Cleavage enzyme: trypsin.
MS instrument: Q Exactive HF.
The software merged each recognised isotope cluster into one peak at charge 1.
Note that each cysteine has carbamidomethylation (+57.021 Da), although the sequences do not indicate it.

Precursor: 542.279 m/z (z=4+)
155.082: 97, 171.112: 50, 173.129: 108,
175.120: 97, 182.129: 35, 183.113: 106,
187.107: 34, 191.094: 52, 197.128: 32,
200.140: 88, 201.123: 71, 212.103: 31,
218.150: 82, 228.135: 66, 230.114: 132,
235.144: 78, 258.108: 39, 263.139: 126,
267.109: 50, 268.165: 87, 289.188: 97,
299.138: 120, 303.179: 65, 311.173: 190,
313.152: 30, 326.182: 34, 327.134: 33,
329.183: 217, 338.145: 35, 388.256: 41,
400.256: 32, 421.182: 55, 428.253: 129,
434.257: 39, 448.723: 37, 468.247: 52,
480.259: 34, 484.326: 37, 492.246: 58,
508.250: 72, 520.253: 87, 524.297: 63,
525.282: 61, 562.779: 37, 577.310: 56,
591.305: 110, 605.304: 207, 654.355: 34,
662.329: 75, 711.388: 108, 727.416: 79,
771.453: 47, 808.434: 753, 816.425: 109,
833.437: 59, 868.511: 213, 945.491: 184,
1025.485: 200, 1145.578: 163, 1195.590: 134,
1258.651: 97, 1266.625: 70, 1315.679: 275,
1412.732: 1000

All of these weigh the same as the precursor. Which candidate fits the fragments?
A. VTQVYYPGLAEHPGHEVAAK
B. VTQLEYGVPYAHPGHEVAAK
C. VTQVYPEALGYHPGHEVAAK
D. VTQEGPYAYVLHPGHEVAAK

A, peptide VTQVYYPGLAEHPGHEVAAK. Matches among the b and y ions: 14 for A, 9 for B, 11 for C and 9 for D.

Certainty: confident, 99%
Fragment ions:
| m/z | ion |
|---|---|
| 155.082 | PG internal |
| 171.112 | GL internal |
| 173.129 | a2 |
| 183.113 | b2-H2O |
| 200.140 | y2-H2O |
| 201.123 | b2 |
| 212.103 | TQ-H2O internal |
| 218.150 | y2 |
| 228.135 | QV internal |
| 230.114 | TQ internal |
| 235.144 | VY-CO internal |
| 263.139 | VY internal |
| 267.109 | EH internal |
| 268.165 | PGL internal |
| 289.188 | y3 |
| 299.138 | YY-CO internal |
| 311.173 | b3-H2O |
| 327.134 | YY internal |
| 329.183 | b3 |
| 338.145 | AEH internal |
| 388.256 | y4 |
| 400.256 | a4 |
| 421.182 | EHPG internal |
| 428.253 | b4 |
| 468.247 | PGLAE internal |
| 492.246 | TQVY internal |
| 520.253 | PGHEV internal |
| 605.304 | PGLAEH internal |
| 654.355 | y6 |
| 711.388 | y7 |
| 808.434 | y8 |
| 945.491 | y9 |
| 1145.578 | y11 |
| 1258.651 | y12 |
| 1315.679 | y13 |
| 1412.732 | y14 |